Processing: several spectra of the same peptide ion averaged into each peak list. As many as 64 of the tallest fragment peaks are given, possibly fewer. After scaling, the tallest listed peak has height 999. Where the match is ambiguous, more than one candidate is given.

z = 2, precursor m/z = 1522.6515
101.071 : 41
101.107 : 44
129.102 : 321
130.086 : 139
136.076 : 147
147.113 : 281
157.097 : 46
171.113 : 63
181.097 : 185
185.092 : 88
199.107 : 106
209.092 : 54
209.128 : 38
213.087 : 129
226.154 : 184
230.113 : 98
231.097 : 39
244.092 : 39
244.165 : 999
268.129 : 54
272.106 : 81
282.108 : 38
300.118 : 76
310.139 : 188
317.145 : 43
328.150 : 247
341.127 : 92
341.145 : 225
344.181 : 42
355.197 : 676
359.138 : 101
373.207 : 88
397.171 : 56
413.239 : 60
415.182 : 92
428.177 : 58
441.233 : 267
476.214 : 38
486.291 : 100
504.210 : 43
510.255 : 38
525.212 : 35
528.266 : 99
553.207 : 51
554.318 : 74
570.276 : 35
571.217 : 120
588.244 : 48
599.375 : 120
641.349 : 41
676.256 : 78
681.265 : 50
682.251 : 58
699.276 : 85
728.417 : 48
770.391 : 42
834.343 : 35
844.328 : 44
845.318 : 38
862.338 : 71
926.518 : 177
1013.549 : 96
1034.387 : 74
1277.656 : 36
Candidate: C[Pyro-carbamidomethyl]KSPDQYGDNCEVC[Carbamidomethyl]GATYSPTELIEPK
Confidence in the match: firm, 99%
PTMs: cyclised carbamidomethylation on C1 and carbamidomethylation on C14
Theoretical neutral mass: 3043.2885 Da
Intensity explained: 91%
Backbone bonds with an ion: 15 of 26
Species: Escherichia coli
Order taken from the database: C1-K2, P4-D5, G8-D9, N10-A16, T17-Y18, P20-T21
What each peak is:
101.071 : 41 "Imm-Q"
101.107 : 44 "Imm-K"
129.102 : 321 "y1-H2O"
130.086 : 139 "y1-NH3"
136.076 : 147 "Imm-Y"
147.113 : 281 "y1"
157.097 : 46 "int. SP-CO"
171.113 : 63 "int. PT-CO"
181.097 : 185 "int. PT-H2O"
185.092 : 88 "int. SP"
199.107 : 106 "int. PT"
209.092 : 54 "unknown"
209.128 : 38 "unknown"
213.087 : 129 "int. PD"
226.154 : 184 "y2-H2O"
230.113 : 98 "int. GAT"
231.097 : 39 "int. TE"
244.092 : 39 "int. DQ"
244.165 : 999 "y2"
268.129 : 54 "unknown"
272.106 : 81 "b2"
282.108 : 38 "int. SPD-H2O"
300.118 : 76 "int. SPD"
310.139 : 188 "int. PTE-H2O"
317.145 : 43 "unknown"
328.150 : 247 "int. PTE"
341.127 : 92 "b3-H2O"
341.145 : 225 "int. PDQ"
344.181 : 42 "int. TEL"
355.197 : 676 "y3-H2O"
359.138 : 101 "b3"
373.207 : 88 "y3"
397.171 : 56 "unknown"
413.239 : 60 "unknown"
415.182 : 92 "int. SPTE"
428.177 : 58 "int. SPDQ"
441.233 : 267 "int. PTEL"
476.214 : 38 "unknown"
486.291 : 100 "y4"
504.210 : 43 "int. PDQY"
510.255 : 38 "unknown"
525.212 : 35 "unknown"
528.266 : 99 "unknown"
553.207 : 51 "b5-H2O"
554.318 : 74 "int. PTELI"
570.276 : 35 "unknown"
571.217 : 120 "b5"
588.244 : 48 "unknown"
599.375 : 120 "y5"
641.349 : 41 "unknown"
676.256 : 78 "int. PDQYGD"
681.265 : 50 "b6-H2O"
682.251 : 58 "b6-NH3"
699.276 : 85 "b6"
728.417 : 48 "y6"
770.391 : 42 "unknown"
834.343 : 35 "a7"
844.328 : 44 "b7-H2O"
845.318 : 38 "b7-NH3"
862.338 : 71 "b7"
926.518 : 177 "y8"
1013.549 : 96 "y9"
1034.387 : 74 "b9"
1277.656 : 36 "y11"

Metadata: The sample under study is from Escherichia coli. The data were collected using HCD fragmentation.